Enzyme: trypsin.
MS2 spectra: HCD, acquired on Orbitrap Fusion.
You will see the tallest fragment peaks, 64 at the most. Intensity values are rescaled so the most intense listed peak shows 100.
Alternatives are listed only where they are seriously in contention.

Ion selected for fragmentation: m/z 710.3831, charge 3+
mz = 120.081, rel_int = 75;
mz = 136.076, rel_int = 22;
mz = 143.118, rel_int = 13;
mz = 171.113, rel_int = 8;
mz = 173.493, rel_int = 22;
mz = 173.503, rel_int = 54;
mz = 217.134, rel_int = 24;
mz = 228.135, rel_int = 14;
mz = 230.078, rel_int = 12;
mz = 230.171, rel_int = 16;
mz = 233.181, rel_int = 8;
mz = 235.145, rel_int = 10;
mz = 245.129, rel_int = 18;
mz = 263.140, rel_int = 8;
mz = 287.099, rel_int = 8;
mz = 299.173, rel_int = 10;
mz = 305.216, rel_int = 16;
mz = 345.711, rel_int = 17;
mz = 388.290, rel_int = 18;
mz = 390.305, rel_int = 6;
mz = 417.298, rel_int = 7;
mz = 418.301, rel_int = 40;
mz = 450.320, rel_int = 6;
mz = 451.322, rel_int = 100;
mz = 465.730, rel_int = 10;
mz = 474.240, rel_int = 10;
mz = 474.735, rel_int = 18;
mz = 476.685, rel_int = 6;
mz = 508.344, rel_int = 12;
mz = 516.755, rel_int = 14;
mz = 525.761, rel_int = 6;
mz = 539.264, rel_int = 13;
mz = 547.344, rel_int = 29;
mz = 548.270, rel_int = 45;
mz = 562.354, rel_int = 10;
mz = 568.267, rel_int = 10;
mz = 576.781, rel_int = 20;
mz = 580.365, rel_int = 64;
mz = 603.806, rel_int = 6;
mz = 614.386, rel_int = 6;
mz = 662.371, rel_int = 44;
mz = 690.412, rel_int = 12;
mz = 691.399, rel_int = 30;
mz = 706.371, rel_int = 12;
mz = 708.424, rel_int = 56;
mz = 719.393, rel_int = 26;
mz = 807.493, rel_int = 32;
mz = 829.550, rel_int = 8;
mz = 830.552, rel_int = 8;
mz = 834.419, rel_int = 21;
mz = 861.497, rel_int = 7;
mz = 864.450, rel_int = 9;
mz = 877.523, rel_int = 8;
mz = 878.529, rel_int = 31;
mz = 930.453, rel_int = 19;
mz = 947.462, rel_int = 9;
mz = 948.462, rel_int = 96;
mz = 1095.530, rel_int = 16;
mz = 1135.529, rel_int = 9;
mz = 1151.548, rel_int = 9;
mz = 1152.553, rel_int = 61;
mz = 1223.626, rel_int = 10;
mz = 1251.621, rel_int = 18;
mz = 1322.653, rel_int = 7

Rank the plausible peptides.
  [TMTpro]-IEDGN[Deamidated]NFGVAVQEK[TMTpro] | 0.95

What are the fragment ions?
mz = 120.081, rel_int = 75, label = imm. F;
mz = 136.076, rel_int = 22, label = ?;
mz = 143.118, rel_int = 13, label = internal VA-28;
mz = 171.113, rel_int = 8, label = internal VA;
mz = 173.493, rel_int = 22, label = ?;
mz = 173.503, rel_int = 54, label = ?;
mz = 217.134, rel_int = 24, label = ?;
mz = 228.135, rel_int = 14, label = internal VQ;
mz = 230.078, rel_int = 12, label = internal N[Deamidated]N;
mz = 230.171, rel_int = 16, label = ?;
mz = 233.181, rel_int = 8, label = ?;
mz = 235.145, rel_int = 10, label = ?;
mz = 245.129, rel_int = 18, label = ?;
mz = 263.140, rel_int = 8, label = ?;
mz = 287.099, rel_int = 8, label = internal GN[Deamidated]N;
mz = 299.173, rel_int = 10, label = internal AVQ;
mz = 305.216, rel_int = 16, label = tag ion;
mz = 345.711, rel_int = 17, label = y3-18^2;
mz = 388.290, rel_int = 18, label = ?;
mz = 390.305, rel_int = 6, label = a1;
mz = 417.298, rel_int = 7, label = ?;
mz = 418.301, rel_int = 40, label = b1;
mz = 450.320, rel_int = 6, label = ?;
mz = 451.322, rel_int = 100, label = y1;
mz = 465.730, rel_int = 10, label = ?;
mz = 474.240, rel_int = 10, label = ?;
mz = 474.735, rel_int = 18, label = ?;
mz = 476.685, rel_int = 6, label = ?;
mz = 508.344, rel_int = 12, label = ?;
mz = 516.755, rel_int = 14, label = ?;
mz = 525.761, rel_int = 6, label = ?;
mz = 539.264, rel_int = 13, label = ?;
mz = 547.344, rel_int = 29, label = b2;
mz = 548.270, rel_int = 45, label = ?;
mz = 562.354, rel_int = 10, label = y2-18;
mz = 568.267, rel_int = 10, label = ?;
mz = 576.781, rel_int = 20, label = ?;
mz = 580.365, rel_int = 64, label = y2;
mz = 603.806, rel_int = 6, label = ?;
mz = 614.386, rel_int = 6, label = ?;
mz = 662.371, rel_int = 44, label = b3;
mz = 690.412, rel_int = 12, label = y3-18;
mz = 691.399, rel_int = 30, label = y3-17;
mz = 706.371, rel_int = 12, label = ?;
mz = 708.424, rel_int = 56, label = y3;
mz = 719.393, rel_int = 26, label = b4;
mz = 807.493, rel_int = 32, label = y4;
mz = 829.550, rel_int = 8, label = ?;
mz = 830.552, rel_int = 8, label = ?;
mz = 834.419, rel_int = 21, label = b5;
mz = 861.497, rel_int = 7, label = y5-17;
mz = 864.450, rel_int = 9, label = ?;
mz = 877.523, rel_int = 8, label = ?;
mz = 878.529, rel_int = 31, label = y5;
mz = 930.453, rel_int = 19, label = b6-18;
mz = 947.462, rel_int = 9, label = ?;
mz = 948.462, rel_int = 96, label = b6;
mz = 1095.530, rel_int = 16, label = b7;
mz = 1135.529, rel_int = 9, label = b8-17;
mz = 1151.548, rel_int = 9, label = ?;
mz = 1152.553, rel_int = 61, label = b8;
mz = 1223.626, rel_int = 10, label = a9;
mz = 1251.621, rel_int = 18, label = b9;
mz = 1322.653, rel_int = 7, label = b10

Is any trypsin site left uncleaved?
No, none.

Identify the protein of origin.
Proteasome activator complex subunit 1 (Psme1, P97371), residues 142 to 155.

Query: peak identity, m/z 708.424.
You are looking at y3 at m/z 708.424, which corresponds to the last 3 residues (QEK), charge 1+.

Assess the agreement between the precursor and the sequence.
The m/z should be 710.3839 in theory, so the error is -1.1 ppm.